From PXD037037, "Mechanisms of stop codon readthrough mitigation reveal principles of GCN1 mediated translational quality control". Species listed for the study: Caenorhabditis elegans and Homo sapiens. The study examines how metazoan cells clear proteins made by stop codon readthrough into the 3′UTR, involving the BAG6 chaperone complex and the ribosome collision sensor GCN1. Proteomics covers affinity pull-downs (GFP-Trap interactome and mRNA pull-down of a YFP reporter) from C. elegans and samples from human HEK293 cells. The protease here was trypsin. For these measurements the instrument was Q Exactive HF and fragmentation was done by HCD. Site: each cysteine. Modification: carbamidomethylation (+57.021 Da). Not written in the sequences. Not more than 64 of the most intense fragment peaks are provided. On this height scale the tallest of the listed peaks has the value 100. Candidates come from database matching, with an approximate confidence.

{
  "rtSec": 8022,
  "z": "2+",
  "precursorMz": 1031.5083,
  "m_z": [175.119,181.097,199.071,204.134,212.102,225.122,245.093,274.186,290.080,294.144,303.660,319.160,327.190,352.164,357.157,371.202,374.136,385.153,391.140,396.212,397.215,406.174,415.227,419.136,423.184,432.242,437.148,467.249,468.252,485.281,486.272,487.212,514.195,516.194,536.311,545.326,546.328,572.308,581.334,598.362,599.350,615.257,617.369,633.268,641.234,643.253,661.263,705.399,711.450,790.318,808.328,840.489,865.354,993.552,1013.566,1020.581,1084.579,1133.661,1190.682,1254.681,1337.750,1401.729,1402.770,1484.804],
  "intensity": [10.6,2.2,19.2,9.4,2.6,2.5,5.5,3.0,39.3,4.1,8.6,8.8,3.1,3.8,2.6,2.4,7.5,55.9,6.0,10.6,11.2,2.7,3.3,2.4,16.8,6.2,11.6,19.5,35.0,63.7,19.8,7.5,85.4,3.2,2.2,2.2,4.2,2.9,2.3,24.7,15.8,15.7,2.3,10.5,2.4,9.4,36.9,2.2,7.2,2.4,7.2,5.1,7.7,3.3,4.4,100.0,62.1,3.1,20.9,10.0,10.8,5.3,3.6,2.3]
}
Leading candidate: [Gln->pyro-Glu]-QLCEFFGIPM[Oxidation]EILPNVR, almost certain, 99%
Elemental formula: C94H144N22O26S2
Calculated mass: 2061.0064 Da
Explained intensity: 74%
Bond coverage: 13 of 16
Source protein: Glycerol kinase (GK, P32189)
Taxon: Homo sapiens
Observed mass: 2061.002 Da
Order not fixed by the main ion series: Q1-L2, P9-M10, P14-N15
Interpreted peaks:
m/z 175.119: y1+
m/z 274.186: y2+
m/z 485.281: y4+
m/z 598.362: y5+
m/z 711.450: y6+
m/z 840.489: y7+
m/z 1084.579: y9+
m/z 1254.681: y11+
m/z 225.122: b2+
m/z 385.153: b3+
m/z 514.195: b4+
m/z 661.263: b5+
m/z 808.328: b6+
m/z 865.354: b7+
m/z 371.202: y3-NH3+
m/z 468.252: y4-NH3+
m/z 581.334: y5-NH3+
m/z 1020.581: y9-CH4SO+
m/z 1133.661: y10-CH4SO+
m/z 1190.682: y11-CH4SO+
m/z 1337.750: y12-CH4SO+
m/z 643.253: b5-H2O+
m/z 790.318: b6-H2O+
m/z 357.157: a3+
m/z 633.268: a5+
m/z 212.102: internal PN
m/z 245.093: internal PM[Oxidation]
m/z 290.080: internal CE
m/z 352.164: internal FFG
m/z 374.136: internal PM[Oxidation]E
m/z 419.136: internal CEF-H2O
m/z 437.148: internal CEF